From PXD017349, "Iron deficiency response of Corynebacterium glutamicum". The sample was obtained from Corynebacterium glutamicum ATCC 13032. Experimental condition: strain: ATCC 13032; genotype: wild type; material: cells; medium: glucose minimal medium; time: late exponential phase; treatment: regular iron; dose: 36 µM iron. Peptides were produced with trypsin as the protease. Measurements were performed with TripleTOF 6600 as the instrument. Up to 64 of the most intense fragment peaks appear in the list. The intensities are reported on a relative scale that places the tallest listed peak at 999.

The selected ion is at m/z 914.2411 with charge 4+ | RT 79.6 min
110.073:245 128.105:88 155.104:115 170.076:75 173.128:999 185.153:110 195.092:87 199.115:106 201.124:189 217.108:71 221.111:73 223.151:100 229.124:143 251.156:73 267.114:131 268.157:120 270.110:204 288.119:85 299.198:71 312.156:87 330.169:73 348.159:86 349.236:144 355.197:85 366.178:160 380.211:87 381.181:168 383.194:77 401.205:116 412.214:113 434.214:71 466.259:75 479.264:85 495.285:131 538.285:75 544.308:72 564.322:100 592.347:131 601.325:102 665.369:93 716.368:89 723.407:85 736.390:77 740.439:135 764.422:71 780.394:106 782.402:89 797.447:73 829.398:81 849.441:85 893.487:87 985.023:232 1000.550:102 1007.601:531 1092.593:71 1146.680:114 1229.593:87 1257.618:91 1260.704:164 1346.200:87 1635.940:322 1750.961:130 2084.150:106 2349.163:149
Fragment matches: 740.44 (y7), 1007.60 (y10 +PVA), 1635.94 (y16), 1750.96 (y17 +D), 985.02 (y19²⁺ +AF), 2349.16 (y23), 201.12 (b2 +TV), 601.33 (b6), 723.41 (y7-NH3), 1146.68 (y11-NH3), 1260.70 (y12-NH3), 538.29 (b10-H2O²⁺), 173.13 (a2), 270.11 (internal DTA-H2O), 288.12 (internal DTA), 312.16 (internal LDT-H2O), 330.17 (internal LDT), 366.18 (internal HEV), 401.21 (internal LDTA), 479.26 (internal LHEV), 110.07 (imm(H))
Rank 1: TVLDTALLHEVIAGHDAFDATSVNRPVAPVVQAAR [low]